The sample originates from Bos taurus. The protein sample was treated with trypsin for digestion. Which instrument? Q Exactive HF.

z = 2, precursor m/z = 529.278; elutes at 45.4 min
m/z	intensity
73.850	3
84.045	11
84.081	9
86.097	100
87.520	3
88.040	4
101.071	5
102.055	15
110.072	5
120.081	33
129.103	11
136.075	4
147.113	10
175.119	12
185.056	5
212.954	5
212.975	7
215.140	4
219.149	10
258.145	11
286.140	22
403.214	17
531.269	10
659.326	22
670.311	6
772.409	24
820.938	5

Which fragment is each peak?
y1 (175.119), y3 (403.214), y4 (531.269), y5 (659.326), y6 (772.409), b3 (286.140), a1 (88.040), a3 (258.145), immonium Q-NH3 (84.045), immonium L/I (86.097), immonium Q (101.071)

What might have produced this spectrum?
* DGILQQPMR [99%]

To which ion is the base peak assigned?
m/z 86.097, ion immonium L/I, the immonium ion of leucine or isoleucine.

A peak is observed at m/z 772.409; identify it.
m/z 772.409 represents y6, namely the last 6 residues (LQQPMR), charge 1+.